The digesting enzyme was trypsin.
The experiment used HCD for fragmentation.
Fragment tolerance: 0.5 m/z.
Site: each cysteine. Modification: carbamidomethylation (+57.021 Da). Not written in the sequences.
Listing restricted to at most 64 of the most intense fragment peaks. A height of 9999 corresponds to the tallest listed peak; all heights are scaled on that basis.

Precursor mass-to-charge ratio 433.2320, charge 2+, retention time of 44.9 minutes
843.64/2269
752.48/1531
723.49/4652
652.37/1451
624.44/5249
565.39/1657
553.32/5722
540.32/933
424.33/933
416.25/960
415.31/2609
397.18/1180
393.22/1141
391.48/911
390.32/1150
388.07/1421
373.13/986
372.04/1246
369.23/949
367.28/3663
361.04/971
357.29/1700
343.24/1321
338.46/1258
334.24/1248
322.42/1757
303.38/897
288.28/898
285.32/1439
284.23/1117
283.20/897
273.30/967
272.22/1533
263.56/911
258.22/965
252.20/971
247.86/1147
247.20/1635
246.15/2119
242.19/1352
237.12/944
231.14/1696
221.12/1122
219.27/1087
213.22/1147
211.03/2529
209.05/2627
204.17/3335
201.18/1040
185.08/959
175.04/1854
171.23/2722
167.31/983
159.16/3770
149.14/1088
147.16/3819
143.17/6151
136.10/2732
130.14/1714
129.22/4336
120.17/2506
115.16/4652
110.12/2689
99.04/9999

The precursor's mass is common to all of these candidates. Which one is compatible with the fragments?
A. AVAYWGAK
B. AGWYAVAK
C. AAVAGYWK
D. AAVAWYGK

Choice D (AAVAWYGK). Compare the matched b and y ions: 5 for A, 4 for B, 6 for C and 8 for D.

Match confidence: 99%
Explained peaks:
a2	115.16
y1-H2O	129.22
Imm-Y	136.10
b2	143.17
y1	147.16
Imm-W	159.16
y2	204.17
b3	242.19
y3	367.28
prec-H2O 2+	424.33
y4	553.32
y5	624.44
y6	723.49